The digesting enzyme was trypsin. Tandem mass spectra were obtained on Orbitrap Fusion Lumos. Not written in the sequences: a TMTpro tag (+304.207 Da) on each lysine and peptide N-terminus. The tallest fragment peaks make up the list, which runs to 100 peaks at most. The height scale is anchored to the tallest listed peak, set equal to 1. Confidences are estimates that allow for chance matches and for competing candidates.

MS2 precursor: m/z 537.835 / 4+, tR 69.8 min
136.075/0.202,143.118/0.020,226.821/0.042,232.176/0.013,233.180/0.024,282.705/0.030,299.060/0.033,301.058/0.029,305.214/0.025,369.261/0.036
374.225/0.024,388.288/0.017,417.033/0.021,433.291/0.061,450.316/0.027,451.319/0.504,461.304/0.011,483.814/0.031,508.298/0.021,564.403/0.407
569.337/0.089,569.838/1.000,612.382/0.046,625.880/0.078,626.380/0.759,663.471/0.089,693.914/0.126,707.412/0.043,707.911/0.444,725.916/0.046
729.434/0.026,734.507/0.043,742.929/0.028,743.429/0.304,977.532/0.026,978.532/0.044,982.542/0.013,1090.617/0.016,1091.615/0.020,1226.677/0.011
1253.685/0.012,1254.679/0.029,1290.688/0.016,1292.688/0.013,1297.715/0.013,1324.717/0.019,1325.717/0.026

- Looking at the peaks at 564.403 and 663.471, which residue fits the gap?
  Observed 99.068, residue mass 99.068, matched to valine (V).

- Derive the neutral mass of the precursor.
  2147.311 Da, which is the difference m/z − 1.00728 multiplied by 4.

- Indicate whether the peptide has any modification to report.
  Negative.

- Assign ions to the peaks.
  b5++ at 569.838; b6++ at 626.380; y1 at 451.319; b7++ at 707.911; y2 at 564.403; b8++ at 743.429; Y immonium at 136.075; y3 at 663.471; b2++ at 433.291; y4 at 734.507; b1++ at 369.261; b3++ at 483.814; y2++ at 282.705; tag ion at 305.214

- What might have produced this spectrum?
  KQTGDLYAVLK (prob. 0.99)